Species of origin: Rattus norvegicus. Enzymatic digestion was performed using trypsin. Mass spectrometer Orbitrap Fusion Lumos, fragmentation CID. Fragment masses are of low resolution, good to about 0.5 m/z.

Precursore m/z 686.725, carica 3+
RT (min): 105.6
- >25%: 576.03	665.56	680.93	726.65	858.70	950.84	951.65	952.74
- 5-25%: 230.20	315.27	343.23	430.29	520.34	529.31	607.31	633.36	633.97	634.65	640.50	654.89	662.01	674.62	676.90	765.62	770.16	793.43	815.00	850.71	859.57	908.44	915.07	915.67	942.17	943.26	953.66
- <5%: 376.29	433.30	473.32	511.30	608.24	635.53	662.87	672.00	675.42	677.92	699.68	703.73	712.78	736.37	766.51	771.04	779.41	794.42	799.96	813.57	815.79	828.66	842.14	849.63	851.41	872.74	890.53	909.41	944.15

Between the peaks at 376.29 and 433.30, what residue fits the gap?
The peaks are 57.01 apart, matching glycine (G) with residue mass 57.02.

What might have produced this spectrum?
[TMT6plex]-ISVYSEK[TMT6plex]GESSGK[TMT6plex]
Probability correct: 99%

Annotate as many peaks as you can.
315.27 (a1); 343.23 (b1); 376.29 (y1); 430.29 (b2); 433.30 (y2); 511.30 (b3-18); 520.34 (y3); 529.31 (b3); 576.03 (y7^2); 607.31 (y4); 608.24 (y4 M+1); 633.36 (b7^2); 640.50 (y8^2); 662.01 (b8^2); 680.93 (p-18^3); 726.65 (b9^2); 736.37 (y5); 765.62 (y10^2); 770.16 (b10^2); 779.41 (b5); 793.43 (y6); 794.42 (y6 M+1); 813.57 (b11^2); 815.00 (y11^2); 842.14 (b12^2); 858.70 (y12^2); 908.44 (b6); 909.41 (b6 M+1)

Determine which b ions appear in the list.
b1, b2, b3, b5, b6, b7, b8, b9, b10, b11 and b12.

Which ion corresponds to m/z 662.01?
You are looking at b8^2 at m/z 662.01, which corresponds to the first 8 residues (ISVYSEKG), charge 2+.